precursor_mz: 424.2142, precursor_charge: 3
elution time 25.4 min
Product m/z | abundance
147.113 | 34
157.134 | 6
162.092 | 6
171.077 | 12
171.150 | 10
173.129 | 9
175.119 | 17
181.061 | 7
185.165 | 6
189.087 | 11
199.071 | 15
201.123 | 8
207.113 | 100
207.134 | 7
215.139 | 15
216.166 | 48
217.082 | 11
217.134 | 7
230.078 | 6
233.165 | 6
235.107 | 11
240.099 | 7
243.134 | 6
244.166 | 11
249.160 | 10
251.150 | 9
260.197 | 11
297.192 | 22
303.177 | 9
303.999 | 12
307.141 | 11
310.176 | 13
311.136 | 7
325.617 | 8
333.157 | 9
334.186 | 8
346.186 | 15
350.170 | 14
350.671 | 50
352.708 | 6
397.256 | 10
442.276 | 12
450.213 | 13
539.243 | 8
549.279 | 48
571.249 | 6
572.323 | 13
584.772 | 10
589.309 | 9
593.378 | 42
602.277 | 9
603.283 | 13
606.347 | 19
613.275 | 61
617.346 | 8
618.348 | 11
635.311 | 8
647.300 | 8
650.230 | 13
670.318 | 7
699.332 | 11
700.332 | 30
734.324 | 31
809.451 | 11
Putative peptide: ESSGTSEPVHLK
Match confidence: firm
Other possibilities: none
Modifications: none | Share of listed intensity explained: 17% | Backbone bonds with an ion: 6 of 11 | Taxon: Bos taurus | Precursor neutral mass: 1269.621 Da
Peak labels:
y1	147.113
a2	189.087
b2-H2O	199.071
b2	217.082
y2	260.197
y5²⁺	297.192
y6-H2O²⁺	352.708
y3	397.256
y5	593.378
y7	809.451

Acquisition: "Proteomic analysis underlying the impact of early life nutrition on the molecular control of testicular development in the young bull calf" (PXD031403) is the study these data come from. Origin (species): Bos taurus. The sample: material: testes parenchyma. The proteins underwent trypsin digestion. MS instrument: Q Exactive | fragmentation: HCD.